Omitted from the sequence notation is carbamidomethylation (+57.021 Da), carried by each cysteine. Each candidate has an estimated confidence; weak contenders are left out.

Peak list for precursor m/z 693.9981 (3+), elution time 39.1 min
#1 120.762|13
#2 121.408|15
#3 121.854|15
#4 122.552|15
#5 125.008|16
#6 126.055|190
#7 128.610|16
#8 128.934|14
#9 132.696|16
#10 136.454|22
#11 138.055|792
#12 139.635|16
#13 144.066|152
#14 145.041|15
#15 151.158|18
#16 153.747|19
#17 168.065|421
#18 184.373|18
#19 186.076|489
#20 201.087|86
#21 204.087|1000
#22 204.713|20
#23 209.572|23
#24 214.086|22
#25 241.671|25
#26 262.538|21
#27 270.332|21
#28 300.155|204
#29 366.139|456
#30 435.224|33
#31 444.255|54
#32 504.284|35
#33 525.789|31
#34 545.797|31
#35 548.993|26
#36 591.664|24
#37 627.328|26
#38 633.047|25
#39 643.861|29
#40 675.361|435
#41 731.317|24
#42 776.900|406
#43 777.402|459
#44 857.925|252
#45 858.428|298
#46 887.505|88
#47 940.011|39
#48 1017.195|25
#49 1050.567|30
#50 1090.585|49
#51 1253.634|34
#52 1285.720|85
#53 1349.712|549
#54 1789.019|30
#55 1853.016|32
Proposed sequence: no reliable match

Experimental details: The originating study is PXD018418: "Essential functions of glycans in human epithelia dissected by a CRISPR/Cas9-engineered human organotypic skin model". Species: Homo sapiens. Cell lysis in RapiGest, reduction/alkylation, trypsin/chymotrypsin/Glu-C digestion, C18 cleanup, neuraminidase, Jacalin LWAC enrichment of O-GalNAc glycopeptides, high-pH reversed-phase fractionation; Orbitrap Fusion Lumos with ETD/HCD. Conditions of this sample: run type: fraction series; strain: N/TERT-1 keratinocytes; material: cells; medium: Keratinocyte Serum-free Medium; extract: Jacalin LWAC O-GalNAc glycopeptide enrichment after neuraminidase; fraction: high pH fraction 4. Protease: trypsin. For these measurements the instrument was Orbitrap Fusion Lumos.